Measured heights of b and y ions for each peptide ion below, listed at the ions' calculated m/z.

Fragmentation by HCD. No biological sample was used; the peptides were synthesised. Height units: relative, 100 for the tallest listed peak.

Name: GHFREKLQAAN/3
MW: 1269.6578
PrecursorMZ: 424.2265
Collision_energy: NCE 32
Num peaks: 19
133.061 100 y1
195.088 55 b2
204.098 9 y2
249.632 1 b4²⁺
275.135 1 y3
314.154 1 b5²⁺
342.156 4 b3
378.201 8 b6²⁺
434.743 10 b7²⁺
498.257 4 b4
498.772 10 b8²⁺
516.278 1 y5
534.291 22 b9²⁺
538.796 4 y9²⁺
569.809 6 b10²⁺
627.300 6 b5
755.395 4 b6
868.479 2 b7
996.537 1 b8

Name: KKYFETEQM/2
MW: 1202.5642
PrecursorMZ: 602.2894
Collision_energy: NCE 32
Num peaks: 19
150.058 100 y1
257.197 41 b2
278.117 54 y2
348.689 1 b5²⁺
399.213 11 b6²⁺
407.159 4 y3
420.261 37 b3
463.735 34 b7²⁺
508.207 6 y4
527.764 28 b8²⁺
567.329 30 b4
637.250 1 y5
696.372 54 b5
784.318 2 y6
797.419 46 b6
926.462 80 b7
947.382 1 y7
1054.520 30 b8
1075.476 5 y8

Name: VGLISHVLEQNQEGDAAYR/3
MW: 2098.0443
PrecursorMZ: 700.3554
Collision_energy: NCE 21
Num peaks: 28
270.181 9 b3
338.182 7 y2
409.219 10 y3
455.207 15 y8²⁺
480.257 18 y4
512.228 15 y9²⁺
538.809 21 b10²⁺
576.257 16 y10²⁺
595.283 15 y5
595.830 30 b11²⁺
640.779 10 y11²⁺
652.305 100 y6
659.859 49 b12²⁺
697.321 10 y12²⁺
706.425 12 b7
724.381 41 b13²⁺
781.348 70 y7
810.405 7 b15²⁺
819.509 23 b8
845.923 8 b16²⁺
881.442 9 b17²⁺
909.406 25 y8
915.442 11 y16²⁺
948.551 21 b9
1000.495 8 y18²⁺
1023.449 16 y9
1076.610 14 b10
1190.653 9 b11

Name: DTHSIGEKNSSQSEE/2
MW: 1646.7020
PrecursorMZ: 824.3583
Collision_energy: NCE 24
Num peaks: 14
354.141 35 b3
364.135 21 y3
441.173 31 b4
554.257 28 b5
611.278 15 b6
642.794 38 b12²⁺
686.310 35 b13²⁺
716.321 100 y13²⁺
740.321 25 b7
750.832 96 b14²⁺
766.845 70 y14²⁺
1094.460 57 y10
1284.582 15 b12
1294.576 30 y12

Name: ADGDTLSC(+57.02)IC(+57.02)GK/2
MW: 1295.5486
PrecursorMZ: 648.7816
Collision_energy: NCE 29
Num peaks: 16
147.113 17 y1
187.071 24 b2
204.134 15 y2
244.093 11 b3
359.120 15 b4
364.165 38 y3
460.167 7 b5
477.249 18 y4
527.239 5 y9²⁺
573.251 3 b6
637.280 26 y5
724.312 100 y6
837.396 44 y7
938.443 34 y8
1053.470 6 y9
1110.492 21 y10

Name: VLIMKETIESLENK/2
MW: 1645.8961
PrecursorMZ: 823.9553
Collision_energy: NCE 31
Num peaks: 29
147.113 26 y1
213.160 100 b2
261.156 51 y2
326.244 69 b3
390.198 18 y3
457.284 8 b4
503.282 11 y4
572.818 2 b10²⁺
585.379 4 b5
590.314 32 y5
595.817 28 y10²⁺
661.337 29 y11²⁺
714.422 19 b6
717.879 52 y12²⁺
719.357 28 y6
774.421 21 y13²⁺
815.470 29 b7
832.441 17 y7
928.554 9 b8
933.489 45 y8
1057.596 9 b9
1062.531 75 y9
1144.628 7 b10
1190.626 54 y10
1257.712 6 b11
1321.667 44 y11
1386.755 6 b12
1434.751 18 y12
1500.798 2 b13

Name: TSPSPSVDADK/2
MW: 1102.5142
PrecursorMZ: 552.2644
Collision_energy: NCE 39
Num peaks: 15
147.113 8 y1
189.087 14 b2
262.140 5 y2
333.177 13 y3
366.182 44 y7²⁺
409.698 4 y8²⁺
448.204 16 y4
458.225 12 y9²⁺
470.225 5 b5
547.272 10 y5
557.257 2 b6
634.304 20 y6
731.357 100 y7
818.389 32 y8
915.442 23 y9

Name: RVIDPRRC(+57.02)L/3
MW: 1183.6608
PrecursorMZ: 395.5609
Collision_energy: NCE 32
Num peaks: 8
132.102 2 y1
256.177 3 b2
292.133 1 y2
302.671 1 y4²⁺
351.197 100 y5²⁺
369.261 5 b3
448.234 3 y3
484.288 66 b4

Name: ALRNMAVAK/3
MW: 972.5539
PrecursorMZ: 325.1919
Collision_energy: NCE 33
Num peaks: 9
147.113 100 y1
218.150 100 y2
317.218 22 y3
341.230 27 b3
388.255 23 y4
451.766 12 y8²⁺
455.272 46 b4
586.313 36 b5
789.440 16 y7

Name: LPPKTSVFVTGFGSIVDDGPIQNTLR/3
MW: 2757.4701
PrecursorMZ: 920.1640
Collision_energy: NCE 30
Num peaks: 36
175.119 13 y1
211.144 20 b2
288.203 6 y2
389.251 8 y3
421.248 9 y7²⁺
449.759 4 y8²⁺
485.292 4 b9²⁺
503.294 23 y4
507.272 3 y9²⁺
535.816 3 b10²⁺
564.327 7 b11²⁺
614.320 13 y11²⁺
624.372 6 b6
631.352 33 y5
637.861 6 b12²⁺
666.372 7 b13²⁺
709.888 9 b14²⁺
723.440 10 b7
744.436 8 y6
841.489 45 y7
870.508 15 b8
898.510 93 y8
969.577 23 b9
1013.537 44 y9
1064.570 3 b21²⁺
1070.625 13 b10
1127.646 18 b11
1128.564 98 y10
1227.633 100 y11
1274.714 11 b12
1340.717 14 y12
1418.768 8 b14
1427.749 9 y13
1484.770 19 y14
1531.852 4 b15
1688.860 3 y16

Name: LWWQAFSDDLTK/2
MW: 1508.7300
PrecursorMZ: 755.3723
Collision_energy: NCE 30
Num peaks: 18
147.113 6 y1
248.160 12 y2
300.171 87 b2
361.245 9 y3
476.271 15 y4
486.250 10 b3
591.298 9 y5
605.791 7 y10²⁺
614.309 1 b4
678.330 27 y6
685.346 5 b5
698.830 1 y11²⁺
825.399 52 y7
832.414 1 b6
896.436 100 y8
1024.495 46 y9
1210.574 89 y10
1396.653 4 y11

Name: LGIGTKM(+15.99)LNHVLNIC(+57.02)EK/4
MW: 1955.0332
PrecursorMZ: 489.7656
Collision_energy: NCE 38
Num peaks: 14
147.113 82 y1
171.113 76 b2
276.155 28 y2
341.218 6 b4
436.186 98 y3
506.766 9 y8²⁺
541.295 9 b10²⁺
549.270 35 y4
663.313 44 y5
704.392 6 b13²⁺
776.397 100 y6
875.466 35 y7
1012.524 8 y8
1126.567 6 y9

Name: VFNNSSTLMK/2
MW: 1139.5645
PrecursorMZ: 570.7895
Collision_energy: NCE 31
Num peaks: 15
147.113 12 y1
247.144 26 b2
278.153 13 y2
361.187 3 b3
391.237 8 y3
447.721 1 y8²⁺
475.230 2 b4
492.285 6 y4
521.255 6 y9²⁺
562.262 5 b5
579.317 14 y5
666.349 23 y6
780.392 33 y7
894.435 100 y8
1041.503 24 y9